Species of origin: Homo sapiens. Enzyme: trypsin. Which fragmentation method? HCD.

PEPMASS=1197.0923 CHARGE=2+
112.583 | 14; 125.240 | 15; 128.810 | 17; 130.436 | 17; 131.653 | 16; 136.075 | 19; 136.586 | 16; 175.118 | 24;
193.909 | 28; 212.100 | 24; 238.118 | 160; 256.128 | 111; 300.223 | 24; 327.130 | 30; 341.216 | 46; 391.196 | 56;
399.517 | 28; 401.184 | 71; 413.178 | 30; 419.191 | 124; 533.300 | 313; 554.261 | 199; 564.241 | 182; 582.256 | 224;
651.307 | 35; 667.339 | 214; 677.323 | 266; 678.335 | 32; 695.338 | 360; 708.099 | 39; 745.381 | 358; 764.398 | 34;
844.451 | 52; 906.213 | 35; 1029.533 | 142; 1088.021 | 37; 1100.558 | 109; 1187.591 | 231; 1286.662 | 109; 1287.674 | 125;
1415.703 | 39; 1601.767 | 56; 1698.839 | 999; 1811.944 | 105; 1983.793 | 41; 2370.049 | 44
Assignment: PGTYYLPWEVSAGQVPDGSTLR [99%]
Modified residues: none; Molecular formula: C109H161N27O34; Calculated monoisotopic mass: 2392.1699 Da; Precursor error: +0.1 ppm; Share of listed intensity explained: 90%; Backbone bonds with an ion: 14 of 21; From protein: CST complex subunit TEN1 (TEN1, Q86WV5); Order not fixed by the main ion series: P1-T3, G13-Q14, P16-D17, G18-L21
Explained peaks:
136.075 Imm-Y
175.118 y1
238.118 b3-18
256.128 b3
327.130 YY internal
391.196 a4
401.184 b4-18
413.178 PWE internal
419.191 b4
533.300 y5
554.261 a5
564.241 b5-18
582.256 b5
667.339 a6
677.323 b6-18
695.338 b6
745.381 y7
844.451 y8
1029.533 y10
1100.558 y11
1187.591 y12
1286.662 y13
1287.674 y13 isotope
1415.703 y14
1601.767 y15
1698.839 y16
1811.944 y17